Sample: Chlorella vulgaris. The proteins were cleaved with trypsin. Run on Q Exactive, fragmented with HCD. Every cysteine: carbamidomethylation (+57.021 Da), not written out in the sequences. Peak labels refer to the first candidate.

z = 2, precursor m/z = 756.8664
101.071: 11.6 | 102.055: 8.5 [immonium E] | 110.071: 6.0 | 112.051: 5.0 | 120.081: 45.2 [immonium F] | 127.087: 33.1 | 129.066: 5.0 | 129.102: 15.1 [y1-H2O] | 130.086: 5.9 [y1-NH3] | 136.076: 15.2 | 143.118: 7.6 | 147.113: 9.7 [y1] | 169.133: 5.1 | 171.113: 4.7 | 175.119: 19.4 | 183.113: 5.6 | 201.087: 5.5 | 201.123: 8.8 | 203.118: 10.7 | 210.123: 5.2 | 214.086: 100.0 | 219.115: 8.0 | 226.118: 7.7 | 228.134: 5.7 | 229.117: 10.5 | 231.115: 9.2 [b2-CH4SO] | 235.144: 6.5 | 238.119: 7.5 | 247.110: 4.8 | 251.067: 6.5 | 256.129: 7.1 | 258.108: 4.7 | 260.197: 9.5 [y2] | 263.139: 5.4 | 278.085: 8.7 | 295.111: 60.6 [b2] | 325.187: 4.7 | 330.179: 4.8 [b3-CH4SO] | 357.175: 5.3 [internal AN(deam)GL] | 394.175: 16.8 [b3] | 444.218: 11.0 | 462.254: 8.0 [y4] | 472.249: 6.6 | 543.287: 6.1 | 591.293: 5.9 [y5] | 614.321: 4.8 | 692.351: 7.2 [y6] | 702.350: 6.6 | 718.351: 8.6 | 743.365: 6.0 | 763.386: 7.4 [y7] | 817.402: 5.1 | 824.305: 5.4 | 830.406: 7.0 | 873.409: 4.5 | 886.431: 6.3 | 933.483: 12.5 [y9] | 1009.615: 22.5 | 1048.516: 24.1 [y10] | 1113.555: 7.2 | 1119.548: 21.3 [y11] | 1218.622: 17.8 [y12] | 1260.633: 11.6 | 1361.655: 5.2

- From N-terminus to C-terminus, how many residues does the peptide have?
  It has 14 residues.

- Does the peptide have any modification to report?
  Yes. Reportable: oxidation on M2 and deamidation on N5.

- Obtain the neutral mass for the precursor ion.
  Take the m/z, subtract 1.00728, multiply what remains by 2, and you get 1511.718 Da.

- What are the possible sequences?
  FM(ox)VAN(deam)GLATESDIK, probability 99%

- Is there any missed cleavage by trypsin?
  Missed cleavages: none.

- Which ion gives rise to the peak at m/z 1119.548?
  The peak at m/z 1119.548 is assigned to y11, which represents the last 11 residues (ANGLATESDIK), charge 1+.

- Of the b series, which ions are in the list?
  b2 and b3.

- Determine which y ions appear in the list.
  y1, y2, y4, y5, y6, y7, y9, y10, y11 and y12.